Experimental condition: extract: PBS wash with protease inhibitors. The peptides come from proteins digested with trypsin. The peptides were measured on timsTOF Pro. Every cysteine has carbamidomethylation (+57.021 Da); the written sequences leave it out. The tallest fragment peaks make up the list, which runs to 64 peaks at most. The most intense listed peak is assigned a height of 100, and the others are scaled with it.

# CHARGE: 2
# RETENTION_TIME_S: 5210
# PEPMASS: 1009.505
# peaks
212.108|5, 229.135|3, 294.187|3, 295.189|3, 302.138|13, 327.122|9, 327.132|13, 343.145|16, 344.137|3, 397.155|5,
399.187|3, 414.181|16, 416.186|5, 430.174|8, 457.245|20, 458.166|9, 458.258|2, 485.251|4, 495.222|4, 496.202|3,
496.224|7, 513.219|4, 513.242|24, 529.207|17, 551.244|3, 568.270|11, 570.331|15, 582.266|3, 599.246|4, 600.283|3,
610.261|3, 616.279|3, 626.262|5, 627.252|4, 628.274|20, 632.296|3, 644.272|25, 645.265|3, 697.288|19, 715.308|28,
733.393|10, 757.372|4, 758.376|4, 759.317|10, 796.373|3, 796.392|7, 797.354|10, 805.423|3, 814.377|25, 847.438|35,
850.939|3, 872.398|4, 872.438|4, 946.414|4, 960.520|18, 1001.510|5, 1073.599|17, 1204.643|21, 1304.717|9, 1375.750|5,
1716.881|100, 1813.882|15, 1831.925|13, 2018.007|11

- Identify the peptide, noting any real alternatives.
  #1 SVDPNMAVMLLNYLYFK [high, 99%]

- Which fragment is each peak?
  457.245  y(3)+
570.331  y(4)+
733.393  y(5)+
847.438  y(6)+
960.520  y(7)+
1073.599  y(8)+
1204.643  y(9)+
1716.881  y(14)+
1831.925  y(15)+
302.138  b(3)+
399.187  b(4)+
644.272  b(6)+
715.308  b(7)+
814.377  b(8)+
495.222  b(5)-H2O+
496.202  b(5)-NH3+
626.262  b(6)-H2O+
627.252  b(6)-NH3+
796.373  b(8)-H2O+
797.354  b(8)-NH3+
616.279  a(6)+
2018.007  precursor+
327.132  DPN internal
343.145  PNM internal
414.181  PNMA internal

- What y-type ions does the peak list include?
  y3, y4, y5, y6, y7, y8, y9, y14 and y15.